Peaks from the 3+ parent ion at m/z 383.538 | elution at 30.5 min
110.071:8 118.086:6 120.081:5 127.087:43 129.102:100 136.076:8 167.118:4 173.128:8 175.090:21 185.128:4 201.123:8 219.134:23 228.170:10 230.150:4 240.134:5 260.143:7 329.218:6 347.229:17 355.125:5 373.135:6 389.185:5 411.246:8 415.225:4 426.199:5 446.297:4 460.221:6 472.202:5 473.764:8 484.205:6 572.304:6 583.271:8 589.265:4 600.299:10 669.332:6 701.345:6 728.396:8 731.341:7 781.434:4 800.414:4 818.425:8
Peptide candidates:
1. AMKEENVKTV (prob. 99%)
Calculated monoisotopic mass: 1147.5907 Da
Measured neutral mass: 1147.592 Da
Order not fixed by the main ion series: A1-M2
Assignments: y1 118.086, y2 219.134, y3 347.229, y4 446.297, y7 818.425, y8^2 473.764, b4 460.221, b5 589.265, y2-18 201.123, y3-18 329.218, y7-18 800.414, a2 175.090, int EEN-18 355.125, int EEN 373.135, int MKE 389.185, int EENV 472.202

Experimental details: The sample comes from Homo sapiens. Sample conditions: extract: HLA-I bound peptides (immunoprecipitation). No enzymatic digestion preceded the measurement of these peptides. Setup: Orbitrap Fusion Lumos, HCD.